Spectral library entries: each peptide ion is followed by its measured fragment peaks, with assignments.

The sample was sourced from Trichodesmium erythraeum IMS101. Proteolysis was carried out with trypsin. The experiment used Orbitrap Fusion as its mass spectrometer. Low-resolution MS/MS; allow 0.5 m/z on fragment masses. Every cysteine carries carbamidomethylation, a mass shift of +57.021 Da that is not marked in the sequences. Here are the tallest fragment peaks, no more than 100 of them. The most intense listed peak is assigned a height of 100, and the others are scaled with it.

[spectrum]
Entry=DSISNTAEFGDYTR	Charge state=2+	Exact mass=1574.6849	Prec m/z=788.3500
"Mass","RA","Annotation"
"136.0","20","immonium Y"
"175.1","29","y1+"
"201.2","21",""
"202.1","11",""
"258.1","11","y2-H2O+"
"285.1","19",""
"286.1","12",""
"294.1","13",""
"298.2","31","b3-H2O+"
"316.1","11","b3+"
"339.3","11",""
"355.1","13",""
"357.0","12",""
"381.1","12",""
"384.2","13",""
"385.2","14","b4-H2O+"
"391.1","11",""
"404.1","11",""
"414.1","12",""
"437.2","12",""
"439.2","58","y3+"
"440.2","12","y3+ isotope"
"453.1","13",""
"475.2","12",""
"499.1","12","b5-H2O+"
"503.2","16",""
"504.1","13",""
"527.2","12",""
"535.3","16",""
"537.2","12","y4-NH3+"
"538.3","17",""
"553.2","12",""
"558.4","14",""
"562.6","11",""
"568.2","14",""
"578.5","12",""
"583.1","17",""
"587.9","12",""
"591.6","11",""
"598.2","17",""
"599.4","19",""
"599.8","16",""
"601.2","11","b6-NH3+"
"603.3","13",""
"611.3","48","y5+"
"612.3","20","y5+ isotope"
"614.2","14",""
"615.3","11",""
"624.2","27",""
"640.2","15",""
"648.0","18",""
"654.0","17",""
"664.9","11",""
"672.2","56",""
"681.0","47",""
"682.1","10",""
"683.2","13",""
"688.2","42",""
"693.3","13",""
"700.2","13",""
"711.2","15",""
"718.3","11",""
"722.5","10",""
"723.7","15",""
"725.3","33",""
"732.3","11",""
"740.3","15","y6-H2O+"
"748.3","28",""
"749.2","20",""
"755.5","12",""
"758.3","100","y6+"
"759.3","32","y6+ isotope"
"766.2","11",""
"775.4","12",""
"791.7","29",""
"811.2","23",""
"827.5","21",""
"857.4","14",""
"865.5","12",""
"869.4","13","y7-H2O+"
"870.4","14",""
"887.3","61","y7+"
"888.3","21","y7+ isotope"
"896.8","11",""
"958.3","85","y8+"
"959.3","29","y8+ isotope"
"1015.3","11",""
"1059.4","68","y9+"
"1060.4","25","y9+ isotope"
"1064.4","12",""
"1090.5","14",""
"1173.5","42","y10+"
"1174.5","18","y10+ isotope"
"1175.5","12",""
"1181.6","10",""
"1242.3","12",""
"1243.4","20",""
"1260.5","55","y11+"
"1261.5","35","y11+ isotope"
"1402.8","10",""
Certainty: near certain